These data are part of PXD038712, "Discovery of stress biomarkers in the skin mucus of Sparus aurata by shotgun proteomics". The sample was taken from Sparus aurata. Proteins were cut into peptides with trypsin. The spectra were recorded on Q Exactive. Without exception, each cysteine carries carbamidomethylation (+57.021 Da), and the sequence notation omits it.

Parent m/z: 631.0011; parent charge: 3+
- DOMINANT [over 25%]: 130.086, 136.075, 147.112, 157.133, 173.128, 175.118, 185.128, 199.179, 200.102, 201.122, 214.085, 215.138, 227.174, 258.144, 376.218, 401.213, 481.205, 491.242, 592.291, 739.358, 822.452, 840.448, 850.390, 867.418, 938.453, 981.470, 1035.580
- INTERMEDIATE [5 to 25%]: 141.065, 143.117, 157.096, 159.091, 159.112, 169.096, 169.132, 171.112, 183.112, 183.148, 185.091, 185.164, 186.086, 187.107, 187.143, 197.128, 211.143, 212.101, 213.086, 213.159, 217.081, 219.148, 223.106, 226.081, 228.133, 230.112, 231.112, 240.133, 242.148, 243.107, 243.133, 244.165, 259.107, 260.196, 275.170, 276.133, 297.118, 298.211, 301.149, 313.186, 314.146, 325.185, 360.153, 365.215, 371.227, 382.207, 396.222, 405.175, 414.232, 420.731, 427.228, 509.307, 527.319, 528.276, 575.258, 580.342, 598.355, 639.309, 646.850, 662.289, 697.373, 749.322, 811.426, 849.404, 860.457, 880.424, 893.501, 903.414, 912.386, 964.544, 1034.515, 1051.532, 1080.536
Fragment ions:
130.086,y1-NH3
147.112,y1
157.133,a2
185.128,b2
258.144,y2-NH3
275.170,y2
301.149,internal AQT
313.186,b3
314.146,internal ANQ
376.218,y3
396.222,b4-H2O
414.232,b4
427.228,internal LANQ
491.242,y4
509.307,b5-H2O
527.319,b5
580.342,b6-H2O
592.291,y5
598.355,b6
739.358,y6
840.448,b8
849.404,y7-H2O
850.390,y7-NH3
867.418,y7
938.453,y8
1034.515,y9-NH3
1051.532,y9
Suggested sequence: LAQTLANQLAQFTDTQK
ID confidence: high, 99%
Not ruled out: none in contention
Elemental formula: C82H135N23O28; Theoretical neutral mass: 1889.9847 Da; Error: -1.7 ppm; Intensity explained: 36%; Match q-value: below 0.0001; Source protein: AH domain-containing protein (LOC115590491, A0A671TR84); Protein's organism: Sparus aurata